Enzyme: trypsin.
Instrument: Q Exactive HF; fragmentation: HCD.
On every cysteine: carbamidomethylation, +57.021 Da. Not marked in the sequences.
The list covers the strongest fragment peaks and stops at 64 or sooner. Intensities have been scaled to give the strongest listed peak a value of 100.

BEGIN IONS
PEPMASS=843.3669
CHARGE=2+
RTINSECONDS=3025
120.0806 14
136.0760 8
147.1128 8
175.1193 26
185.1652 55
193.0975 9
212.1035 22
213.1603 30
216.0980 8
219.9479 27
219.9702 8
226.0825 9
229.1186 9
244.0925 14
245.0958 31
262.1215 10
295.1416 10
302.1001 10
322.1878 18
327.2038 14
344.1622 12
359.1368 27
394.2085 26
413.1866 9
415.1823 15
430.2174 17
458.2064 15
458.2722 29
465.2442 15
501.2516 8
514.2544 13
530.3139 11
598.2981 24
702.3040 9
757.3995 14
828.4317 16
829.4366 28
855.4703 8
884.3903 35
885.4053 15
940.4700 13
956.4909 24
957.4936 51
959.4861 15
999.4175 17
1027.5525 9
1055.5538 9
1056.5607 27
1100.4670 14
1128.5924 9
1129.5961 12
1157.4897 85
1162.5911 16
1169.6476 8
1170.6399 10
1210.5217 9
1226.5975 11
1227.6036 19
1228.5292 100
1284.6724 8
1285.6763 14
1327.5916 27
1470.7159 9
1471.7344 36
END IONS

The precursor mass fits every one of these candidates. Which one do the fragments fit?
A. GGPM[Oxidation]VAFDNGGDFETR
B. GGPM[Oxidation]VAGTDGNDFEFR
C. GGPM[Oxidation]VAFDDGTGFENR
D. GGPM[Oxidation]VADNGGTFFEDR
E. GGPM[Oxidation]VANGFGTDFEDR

Candidate B. Per candidate, the matched b and y ions number 7 for A, 12 for B, 7 for C, 7 for D and 7 for E.

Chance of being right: 99%
Fragment annotation: imm(F) 120.08 | y1 175.12 | b3 212.10 | b4-CH4SO 295.14 | y2 322.19 | int. PM[Oxidation]V 344.16 | b4 359.14 | b5-CH4SO 394.21 | b5 458.21 | b6-CH4SO 465.24 | y4 598.30 | y7 884.39 | y8 999.42 | y9 1100.47 | y10 1157.49 | y11-H2O 1210.52 | y11 1228.53 | y12 1327.59